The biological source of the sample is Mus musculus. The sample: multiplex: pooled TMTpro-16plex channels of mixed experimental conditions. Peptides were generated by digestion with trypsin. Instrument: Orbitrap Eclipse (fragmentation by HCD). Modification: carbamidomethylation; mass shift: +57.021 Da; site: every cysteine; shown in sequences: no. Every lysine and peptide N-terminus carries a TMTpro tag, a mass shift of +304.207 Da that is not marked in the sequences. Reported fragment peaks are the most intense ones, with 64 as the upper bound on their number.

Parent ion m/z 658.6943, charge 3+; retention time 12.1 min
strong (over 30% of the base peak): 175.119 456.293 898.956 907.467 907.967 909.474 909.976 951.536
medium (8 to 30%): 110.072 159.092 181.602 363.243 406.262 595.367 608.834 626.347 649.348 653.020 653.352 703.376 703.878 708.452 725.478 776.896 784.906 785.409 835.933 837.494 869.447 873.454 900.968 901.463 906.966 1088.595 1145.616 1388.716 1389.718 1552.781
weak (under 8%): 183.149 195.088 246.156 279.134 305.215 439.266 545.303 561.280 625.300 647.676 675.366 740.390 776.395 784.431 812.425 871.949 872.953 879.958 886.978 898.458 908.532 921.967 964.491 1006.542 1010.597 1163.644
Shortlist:
* TYGWGHNELRPIAR, 99%
Modified residues: only the fixed ones | Elemental formula: C83[13C]7H137N25[15N]2O23 | Monoisotopic mass: 1973.0556 Da | Intensity explained: 41% | Backbone bonds with an ion: 9 of 13 | From protein: Mannosyl-oligosaccharide 1,2-alpha-mannosidase IB (Man1a2, P39098) | Residues: 197-210 | Species: Mus musculus | Order taken from the database: H6-E8, L9-R10, P11-I12
Ions assigned: H immonium = 110.072 | W immonium = 159.092 | y1+ = 175.119 | y2+ = 246.156 | tag ion = 305.215 | y6++ = 363.243 | b1+ = 406.262 | y4-NH3+ = 439.266 | y4+ = 456.293 | y5-NH3+ = 595.367 | b8++ = 625.300 | b3+ = 626.347 | precursor-NH3+++ = 653.020 | precursor-NH3+++ M+1 = 653.352 | y12++ = 703.376 | y12++ M+1 = 703.878 | y6-NH3+ = 708.452 | y6+ = 725.478 | y13-NH3++ = 776.395 | y13-NH3++ M+1 = 776.896 | a4+ = 784.431 | y13++ = 784.906 | b4+ = 812.425 | y7-NH3+ = 837.494 | b5+ = 869.447 | y8-NH3+ = 951.536 | y9-NH3+ = 1088.595 | y10-NH3+ = 1145.616 | y12-NH3+ = 1388.716 | y12-NH3+ M+1 = 1389.718